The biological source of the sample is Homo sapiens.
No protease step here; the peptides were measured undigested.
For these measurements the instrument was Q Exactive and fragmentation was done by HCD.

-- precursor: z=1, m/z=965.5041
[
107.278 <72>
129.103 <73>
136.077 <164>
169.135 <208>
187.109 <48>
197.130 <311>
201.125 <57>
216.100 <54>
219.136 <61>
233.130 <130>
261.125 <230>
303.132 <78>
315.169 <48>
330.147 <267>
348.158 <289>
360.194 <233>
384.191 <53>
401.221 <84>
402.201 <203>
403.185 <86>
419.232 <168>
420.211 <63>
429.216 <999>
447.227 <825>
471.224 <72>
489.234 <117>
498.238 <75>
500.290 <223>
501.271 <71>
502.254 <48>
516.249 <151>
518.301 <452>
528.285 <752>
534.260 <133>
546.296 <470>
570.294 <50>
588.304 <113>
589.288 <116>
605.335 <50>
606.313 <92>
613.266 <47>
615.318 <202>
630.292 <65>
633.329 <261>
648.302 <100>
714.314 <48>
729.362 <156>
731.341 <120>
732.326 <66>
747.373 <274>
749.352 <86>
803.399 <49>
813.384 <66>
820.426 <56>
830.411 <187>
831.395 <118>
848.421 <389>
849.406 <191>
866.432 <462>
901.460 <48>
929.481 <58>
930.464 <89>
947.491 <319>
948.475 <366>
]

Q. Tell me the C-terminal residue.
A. That is valine (V).

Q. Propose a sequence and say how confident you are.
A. VPYSVSNTV (prob. 99%)

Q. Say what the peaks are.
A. imm. Y at 136.077, a2+ at 169.135, int. SV at 187.109, b2+ at 197.130, y2-H2O+ at 201.125, int. NT at 216.100, y2+ at 219.136, int. PY-CO at 233.130, int. PY at 261.125, int. SNT at 303.132, y3-H2O+ at 315.169, int. PYS-H2O at 330.147, int. PYS at 348.158, b3+ at 360.194, y4-H2O+ at 402.201, y4-NH3+ at 403.185, a4+ at 419.232, y4+ at 420.211, b4-H2O+ at 429.216, b4+ at 447.227, y5-H2O+ at 501.271, y5-NH3+ at 502.254, a5+ at 518.301, b5-H2O+ at 528.285, int. PYSVS at 534.260, b5+ at 546.296, y6-H2O+ at 588.304, y6-NH3+ at 589.288, a6+ at 605.335, y6+ at 606.313, b6-H2O+ at 615.318, b6+ at 633.329, int. PYSVSN at 648.302, b7-H2O+ at 729.362, b7+ at 747.373, a8+ at 820.426, b8-H2O+ at 830.411, b8-NH3+ at 831.395, b8+ at 848.421, y8-NH3+ at 849.406, y8+ at 866.432, precursor-H2O+ at 947.491, precursor-NH3+ at 948.475

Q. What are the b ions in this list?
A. b2, b3, b4, b5, b6, b7 and b8.

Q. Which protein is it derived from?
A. Flap endonuclease GEN homolog 1 (GEN1, Q17RS7), residues 754 to 762.